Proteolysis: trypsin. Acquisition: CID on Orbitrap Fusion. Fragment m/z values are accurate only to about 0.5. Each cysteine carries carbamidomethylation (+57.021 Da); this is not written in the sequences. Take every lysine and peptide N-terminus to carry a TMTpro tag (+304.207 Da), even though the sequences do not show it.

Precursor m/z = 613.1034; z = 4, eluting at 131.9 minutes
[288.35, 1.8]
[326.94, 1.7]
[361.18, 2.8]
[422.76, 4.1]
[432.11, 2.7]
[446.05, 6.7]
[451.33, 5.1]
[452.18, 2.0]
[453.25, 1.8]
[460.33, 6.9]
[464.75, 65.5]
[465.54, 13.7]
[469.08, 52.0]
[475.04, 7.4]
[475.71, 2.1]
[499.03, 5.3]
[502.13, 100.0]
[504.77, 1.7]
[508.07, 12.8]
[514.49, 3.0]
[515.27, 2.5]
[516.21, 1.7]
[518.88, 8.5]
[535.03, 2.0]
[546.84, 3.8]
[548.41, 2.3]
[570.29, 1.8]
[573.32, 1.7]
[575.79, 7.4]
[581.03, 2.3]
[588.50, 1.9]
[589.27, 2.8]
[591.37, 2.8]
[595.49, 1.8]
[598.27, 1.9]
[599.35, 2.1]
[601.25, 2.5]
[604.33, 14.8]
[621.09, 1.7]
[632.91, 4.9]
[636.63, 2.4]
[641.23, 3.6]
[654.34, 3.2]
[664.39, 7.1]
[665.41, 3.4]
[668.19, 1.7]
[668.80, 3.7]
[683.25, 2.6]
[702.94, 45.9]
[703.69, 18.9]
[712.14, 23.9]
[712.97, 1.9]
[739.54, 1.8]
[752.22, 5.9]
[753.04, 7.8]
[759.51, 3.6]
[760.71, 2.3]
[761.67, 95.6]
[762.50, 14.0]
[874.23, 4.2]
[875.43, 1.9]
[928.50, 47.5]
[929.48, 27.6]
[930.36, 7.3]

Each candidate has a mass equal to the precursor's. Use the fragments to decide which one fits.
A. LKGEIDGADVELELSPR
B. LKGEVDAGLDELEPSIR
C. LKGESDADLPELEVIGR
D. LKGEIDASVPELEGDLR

The answer is LKGEIDASVPELEGDLR, option D.

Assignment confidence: 99%
Marked peaks: y4 460.33; y5 589.27; y8 928.50; y8++ 464.75; y9++ 514.49; b4++ 518.88; b8++ 712.14; b9++ 761.67; b8-H2O++ 702.94; y8 13C 929.48